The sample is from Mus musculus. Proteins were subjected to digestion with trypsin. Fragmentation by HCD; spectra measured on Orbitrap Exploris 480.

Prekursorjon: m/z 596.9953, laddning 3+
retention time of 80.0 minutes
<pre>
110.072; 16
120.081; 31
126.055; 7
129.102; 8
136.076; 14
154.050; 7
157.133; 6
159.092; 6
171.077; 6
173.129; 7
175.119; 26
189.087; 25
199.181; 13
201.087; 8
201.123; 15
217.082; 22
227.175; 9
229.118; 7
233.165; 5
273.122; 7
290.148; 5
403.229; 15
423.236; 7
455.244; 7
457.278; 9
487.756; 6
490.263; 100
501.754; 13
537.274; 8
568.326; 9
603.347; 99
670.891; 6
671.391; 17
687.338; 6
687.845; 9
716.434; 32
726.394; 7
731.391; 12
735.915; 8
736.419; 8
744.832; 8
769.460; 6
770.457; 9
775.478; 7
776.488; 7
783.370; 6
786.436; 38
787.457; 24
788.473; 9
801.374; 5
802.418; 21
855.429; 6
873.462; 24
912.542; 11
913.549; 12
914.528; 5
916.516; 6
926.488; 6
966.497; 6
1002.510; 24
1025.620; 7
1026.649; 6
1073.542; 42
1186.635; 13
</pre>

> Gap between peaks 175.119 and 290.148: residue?
Gap 115.029: aspartate (D), residue mass 115.027.

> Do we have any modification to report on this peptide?
No.

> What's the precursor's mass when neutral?
Evaluating 3 × (m/z − 1.00728) gives 1787.964 Da.

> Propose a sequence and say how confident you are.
{"FLGHLYAAEALISLDR": 0.99}

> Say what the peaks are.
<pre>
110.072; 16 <imm H>
120.081; 31 <imm F>
126.055; 7 <n/a>
129.102; 8 <n/a>
136.076; 14 <imm Y>
154.050; 7 <n/a>
157.133; 6 <n/a>
159.092; 6 <n/a>
171.077; 6 <n/a>
173.129; 7 <IS-CO internal>
175.119; 26 <y1>
189.087; 25 <n/a>
199.181; 13 <LI-CO internal>
201.087; 8 <AE internal>
201.123; 15 <IS internal>
217.082; 22 <n/a>
227.175; 9 <LI internal>
229.118; 7 <LD internal>
233.165; 5 <a2>
273.122; 7 <y2-NH3>
290.148; 5 <y2>
403.229; 15 <y3>
423.236; 7 <n/a>
455.244; 7 <b4>
457.278; 9 <n/a>
487.756; 6 <n/a>
490.263; 100 <y4>
501.754; 13 <b9++>
537.274; 8 <b10++>
568.326; 9 <b5>
603.347; 99 <y5>
670.891; 6 <n/a>
671.391; 17 <n/a>
687.338; 6 <n/a>
687.845; 9 <n/a>
716.434; 32 <y6>
726.394; 7 <n/a>
731.391; 12 <b6>
735.915; 8 <n/a>
736.419; 8 <n/a>
744.832; 8 <n/a>
769.460; 6 <y7-H2O>
770.457; 9 <n/a>
775.478; 7 <n/a>
776.488; 7 <n/a>
783.370; 6 <n/a>
786.436; 38 <n/a>
787.457; 24 <y7>
788.473; 9 <n/a>
801.374; 5 <n/a>
802.418; 21 <b7>
855.429; 6 <n/a>
873.462; 24 <b8>
912.542; 11 <n/a>
913.549; 12 <n/a>
914.528; 5 <n/a>
916.516; 6 <y8>
926.488; 6 <n/a>
966.497; 6 <n/a>
1002.510; 24 <b9>
1025.620; 7 <n/a>
1026.649; 6 <n/a>
1073.542; 42 <b10>
1186.635; 13 <b11>
</pre>

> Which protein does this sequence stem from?
CCR4-NOT transcription complex subunit 10 (Cnot10, Q8BH15), residues 571 to 586.

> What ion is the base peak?
Ion: y4. m/z: 490.263. Corresponds to the last 4 residues (SLDR), charge 1+.

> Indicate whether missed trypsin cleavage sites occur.
No.